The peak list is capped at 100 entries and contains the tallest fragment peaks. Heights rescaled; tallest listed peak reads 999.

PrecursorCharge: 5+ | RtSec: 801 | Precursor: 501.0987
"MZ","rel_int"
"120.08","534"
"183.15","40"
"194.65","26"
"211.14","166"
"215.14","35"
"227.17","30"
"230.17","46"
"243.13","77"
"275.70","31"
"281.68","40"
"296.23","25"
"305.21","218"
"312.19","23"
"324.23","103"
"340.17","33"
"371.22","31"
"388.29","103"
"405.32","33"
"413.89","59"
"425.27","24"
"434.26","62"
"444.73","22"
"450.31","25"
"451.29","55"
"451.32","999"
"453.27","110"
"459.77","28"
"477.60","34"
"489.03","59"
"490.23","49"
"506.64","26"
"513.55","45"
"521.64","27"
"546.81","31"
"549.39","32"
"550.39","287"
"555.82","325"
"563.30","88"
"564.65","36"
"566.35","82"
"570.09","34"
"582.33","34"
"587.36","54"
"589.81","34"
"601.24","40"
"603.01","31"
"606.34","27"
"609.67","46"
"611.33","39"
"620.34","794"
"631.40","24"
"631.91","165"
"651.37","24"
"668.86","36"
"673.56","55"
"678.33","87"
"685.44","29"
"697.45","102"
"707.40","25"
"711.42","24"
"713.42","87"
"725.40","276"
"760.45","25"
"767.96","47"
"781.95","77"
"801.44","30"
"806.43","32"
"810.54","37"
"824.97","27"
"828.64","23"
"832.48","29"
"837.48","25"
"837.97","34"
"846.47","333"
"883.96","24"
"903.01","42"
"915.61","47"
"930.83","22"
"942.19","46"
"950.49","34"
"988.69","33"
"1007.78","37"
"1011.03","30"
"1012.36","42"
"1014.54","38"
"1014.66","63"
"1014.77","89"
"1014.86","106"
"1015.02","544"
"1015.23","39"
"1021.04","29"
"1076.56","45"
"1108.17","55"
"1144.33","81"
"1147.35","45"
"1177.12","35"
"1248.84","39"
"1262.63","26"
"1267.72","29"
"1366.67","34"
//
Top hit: [+304.2071]-EEDK[+304.2071]EPLIELFVK[+304.2071]
Est. probability: 0.99
Not ruled out: nothing close
Modified residues: a TMTpro tag on the N-terminus, a TMTpro tag on K4 and a TMTpro tag on K13; Elemental formula: C97[13C]21H192N18[15N]6O33; Calculated monoisotopic mass: 2500.4610 Da; Cleavages seen: 12 of 12; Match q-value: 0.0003; From protein: Chloride intracellular channel protein 4 (CLIC4, Q9Y696); Location: 12-24; Neutral mass: 2500.457 Da
Matched peaks: 451.32 y1, 620.34 b5^2, 120.08 imm F, 846.47 b9^2, 555.82 b4^2, 550.39 y2, 725.40 b7^2, 305.21 whole tag, 211.14 int. PL, 631.91 y8^2, 453.27 int. EPLI, 324.23 int. PLI, 697.45 y3, 563.30 b2, 678.33 b3, 713.42 int. PLIELF, 566.35 int. PLIEL, 243.13 int. IE, 781.95 b8^2, 434.26 b1, 903.01 b10^2, 183.15 int. PL-CO, 611.33 b5-H2O^2, 810.54 y4, 668.86 b6^2, 215.14 int. IE-CO, 275.70 y2^2, 546.81 b4-H2O^2, 227.17 int. LI

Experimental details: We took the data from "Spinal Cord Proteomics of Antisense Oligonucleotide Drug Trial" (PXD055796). Sample origin: Homo sapiens. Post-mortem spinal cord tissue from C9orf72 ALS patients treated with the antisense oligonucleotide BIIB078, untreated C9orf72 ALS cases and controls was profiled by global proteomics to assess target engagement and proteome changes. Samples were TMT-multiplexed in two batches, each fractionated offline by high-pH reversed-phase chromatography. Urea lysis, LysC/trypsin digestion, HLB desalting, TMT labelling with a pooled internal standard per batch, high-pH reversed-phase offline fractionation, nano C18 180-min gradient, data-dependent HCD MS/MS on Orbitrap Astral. The sample: run type: fraction series; material: spinal cord tissue; extract: high-pH reversed-phase peptide fraction; fraction: 87. Digested with trypsin. Which instrument and fragmentation? Orbitrap Astral and HCD.